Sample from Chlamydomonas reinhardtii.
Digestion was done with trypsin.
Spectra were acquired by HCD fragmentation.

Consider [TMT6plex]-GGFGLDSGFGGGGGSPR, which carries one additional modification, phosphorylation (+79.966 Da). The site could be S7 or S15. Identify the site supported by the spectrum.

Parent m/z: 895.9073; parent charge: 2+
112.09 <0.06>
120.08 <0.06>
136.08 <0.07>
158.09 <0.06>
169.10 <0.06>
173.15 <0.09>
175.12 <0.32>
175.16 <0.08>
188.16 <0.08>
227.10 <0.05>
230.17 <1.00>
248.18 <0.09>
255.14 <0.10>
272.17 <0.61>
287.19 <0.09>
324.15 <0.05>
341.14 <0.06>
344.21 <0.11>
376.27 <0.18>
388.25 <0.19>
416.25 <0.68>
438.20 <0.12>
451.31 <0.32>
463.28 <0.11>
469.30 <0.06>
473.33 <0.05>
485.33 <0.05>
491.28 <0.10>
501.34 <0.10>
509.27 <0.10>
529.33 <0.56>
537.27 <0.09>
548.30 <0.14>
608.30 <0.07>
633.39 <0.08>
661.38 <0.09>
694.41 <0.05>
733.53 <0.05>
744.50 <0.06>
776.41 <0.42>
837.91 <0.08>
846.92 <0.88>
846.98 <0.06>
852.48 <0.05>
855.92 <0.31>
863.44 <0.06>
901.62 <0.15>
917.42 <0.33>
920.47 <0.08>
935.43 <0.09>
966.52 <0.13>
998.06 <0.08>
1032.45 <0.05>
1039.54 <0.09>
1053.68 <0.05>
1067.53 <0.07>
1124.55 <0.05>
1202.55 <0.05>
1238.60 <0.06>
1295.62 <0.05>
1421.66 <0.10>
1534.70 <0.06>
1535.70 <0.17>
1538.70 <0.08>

The site is S15, that is, [TMT6plex]-GGFGLDSGFGGGGGS[Phospho]PR. The signal assigned to b7 at 863.44, b8 at 920.47 and b9 at 1067.53 is compatible with S15 and not with S7.

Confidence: near certain
Assigned peaks:
  175.12 y1
  272.17 y2
  287.19 b1
  344.21 b2
  491.28 b3
  548.30 b4
  661.38 b5
  776.41 b6
  863.44 b7
  920.47 b8
  1067.53 b9
  1124.55 b10
  1238.60 b12
  1295.62 b13
  158.09 y1-NH3
  255.14 y2-NH3
  917.42 y11-H3PO4
  1032.45 y12-H3PO4
  1202.55 y14-H3PO4
  1421.66 b15-H3PO4
  463.28 a3
  633.39 a5
  1039.54 a9
  846.92 prec-H3PO4(2+)
  112.09 imm R-NH3
  120.08 imm F
  230.17 intact tag